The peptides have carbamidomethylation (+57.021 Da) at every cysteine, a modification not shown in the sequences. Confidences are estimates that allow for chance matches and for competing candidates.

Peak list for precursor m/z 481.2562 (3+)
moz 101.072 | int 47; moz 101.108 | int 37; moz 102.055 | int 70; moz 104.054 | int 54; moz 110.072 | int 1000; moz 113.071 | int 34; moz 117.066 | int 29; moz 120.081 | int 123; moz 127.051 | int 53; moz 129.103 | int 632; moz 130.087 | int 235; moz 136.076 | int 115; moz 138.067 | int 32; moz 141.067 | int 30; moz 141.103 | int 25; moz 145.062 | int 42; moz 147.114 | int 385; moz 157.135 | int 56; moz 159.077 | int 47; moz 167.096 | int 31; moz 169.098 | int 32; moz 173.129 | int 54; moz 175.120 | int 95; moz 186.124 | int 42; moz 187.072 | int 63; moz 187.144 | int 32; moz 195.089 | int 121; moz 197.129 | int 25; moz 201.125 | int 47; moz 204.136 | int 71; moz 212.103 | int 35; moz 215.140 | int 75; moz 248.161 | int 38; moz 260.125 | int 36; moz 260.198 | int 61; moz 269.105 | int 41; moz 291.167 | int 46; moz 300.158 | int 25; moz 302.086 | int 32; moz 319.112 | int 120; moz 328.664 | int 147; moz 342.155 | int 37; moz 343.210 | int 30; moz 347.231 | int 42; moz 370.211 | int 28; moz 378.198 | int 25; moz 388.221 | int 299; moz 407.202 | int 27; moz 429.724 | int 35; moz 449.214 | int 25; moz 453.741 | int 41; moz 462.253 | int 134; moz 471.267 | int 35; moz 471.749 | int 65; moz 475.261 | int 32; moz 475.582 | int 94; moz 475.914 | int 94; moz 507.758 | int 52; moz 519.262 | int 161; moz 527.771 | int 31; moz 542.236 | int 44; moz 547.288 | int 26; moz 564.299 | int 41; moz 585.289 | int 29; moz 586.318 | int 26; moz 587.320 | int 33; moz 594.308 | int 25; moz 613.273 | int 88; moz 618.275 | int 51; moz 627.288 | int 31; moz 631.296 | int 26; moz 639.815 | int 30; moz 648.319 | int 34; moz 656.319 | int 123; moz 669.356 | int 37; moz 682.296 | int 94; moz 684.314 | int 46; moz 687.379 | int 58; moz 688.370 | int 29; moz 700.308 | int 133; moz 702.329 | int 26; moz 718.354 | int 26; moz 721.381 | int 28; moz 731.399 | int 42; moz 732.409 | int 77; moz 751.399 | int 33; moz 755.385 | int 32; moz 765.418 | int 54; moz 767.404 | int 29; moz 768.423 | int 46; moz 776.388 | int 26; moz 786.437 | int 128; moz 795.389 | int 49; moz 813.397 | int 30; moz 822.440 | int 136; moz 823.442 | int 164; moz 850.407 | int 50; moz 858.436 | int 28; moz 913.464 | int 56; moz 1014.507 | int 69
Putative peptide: KGEITGTVHMPSGK (confidence 99%)
Calculated monoisotopic mass: 1440.7395 Da | Error: +5.0 ppm | Backbone bonds with an ion: 12 of 13 | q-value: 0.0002 | From protein: Filamin-B (Flnb, Q80X90) | Location: 1757-1770 | Taxon: Mus musculus | Observed mass: 1440.747 Da | Residues the ladder does not order: K1-G2
Annotation:
y1: 147.114
y2: 204.136
y3: 291.167
y4: 388.221
y5: 519.262
y6: 656.319
y6 2+: 328.664
y7: 755.385
y7 2+: 378.198
y9: 913.464
y10: 1014.507
y10 2+: 507.758
y11 2+: 564.299
b2: 186.124
b6: 586.318
b8: 786.437
b9 2+: 462.253
b10 2+: 527.771
y1-H2O: 129.103
y1-NH3: 130.087
y4-H2O: 370.211
b2-NH3: 169.098
b7-H2O: 669.356
b8-H2O: 768.423
b9-NH3 2+: 453.741
b13-NH3 2+: 639.815
a1: 101.108
precursor-NH3 3+: 475.582
precursor 2+: 721.381
internal SG-CO: 117.066
internal SG-H2O: 127.051
internal TG-H2O: 141.067
internal SG: 145.062
internal TG: 159.077
internal TV-CO: 173.129
internal GE: 187.072
internal IT-CO: 187.144
internal IT-H2O: 197.129
internal TV: 201.125
internal IT: 215.140
internal TGT: 260.125
internal HM: 269.105
internal GEI: 300.158
imm. E: 102.055
imm. M: 104.054
imm. H: 110.072
precursor-NH3 3+ iso1: 475.914

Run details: Species of origin: Mus musculus. Recorded for this sample: strain: C2C12; material: cells; treatment: lactate; dose: 50 mM; extract: anti-lactyl-lysine immunoprecipitation. The proteins underwent trypsin digestion. The instrument in this experiment was Orbitrap Exploris 480; ions were fragmented by HCD.